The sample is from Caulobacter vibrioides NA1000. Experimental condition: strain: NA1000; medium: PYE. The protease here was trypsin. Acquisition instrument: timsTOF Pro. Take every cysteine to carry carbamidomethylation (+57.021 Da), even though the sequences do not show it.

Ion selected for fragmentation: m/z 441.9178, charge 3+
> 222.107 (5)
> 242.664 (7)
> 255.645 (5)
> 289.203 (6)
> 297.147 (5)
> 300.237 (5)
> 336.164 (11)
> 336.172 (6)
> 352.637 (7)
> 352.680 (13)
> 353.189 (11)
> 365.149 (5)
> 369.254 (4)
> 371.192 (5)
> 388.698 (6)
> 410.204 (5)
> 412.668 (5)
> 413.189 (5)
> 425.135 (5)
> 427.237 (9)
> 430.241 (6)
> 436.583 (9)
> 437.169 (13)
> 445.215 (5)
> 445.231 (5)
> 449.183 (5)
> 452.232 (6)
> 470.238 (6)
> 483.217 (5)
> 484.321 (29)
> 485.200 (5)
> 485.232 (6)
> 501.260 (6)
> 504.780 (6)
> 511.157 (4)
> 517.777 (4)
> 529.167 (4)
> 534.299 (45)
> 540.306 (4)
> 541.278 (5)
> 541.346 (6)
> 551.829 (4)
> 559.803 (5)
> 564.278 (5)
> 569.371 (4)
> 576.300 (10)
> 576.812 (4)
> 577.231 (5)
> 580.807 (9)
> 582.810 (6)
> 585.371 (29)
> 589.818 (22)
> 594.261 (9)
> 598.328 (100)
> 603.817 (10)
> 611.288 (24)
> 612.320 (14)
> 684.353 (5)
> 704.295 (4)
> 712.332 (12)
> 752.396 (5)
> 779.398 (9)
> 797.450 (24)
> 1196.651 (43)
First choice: KQNRPDTPVLR
Match confidence: fairly high, 95%
Runners-up: none
Modifications: none; Molecular formula: C56H98N20O17; Mass error: -7.8 ppm; Share of listed intensity explained: 40%; Cleavages seen: 5 of 10; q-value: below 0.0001; Observed mass: 1322.732 Da; Cleavage: one end was not made by the enzyme; Residues the ladder does not order: N3-R4, P5-D6, P8-R11
Peaks accounted for:
| m/z | ion |
|---|---|
| 242.664 | y4^2 |
| 255.645 | b4-NH3^2 |
| 353.189 | b3-H2O |
| 484.321 | y4 |
| 534.299 | y9^2 |
| 585.371 | y5 |
| 589.818 | y10-NH3^2 |
| 598.328 | y10^2 |
| 797.450 | y7 |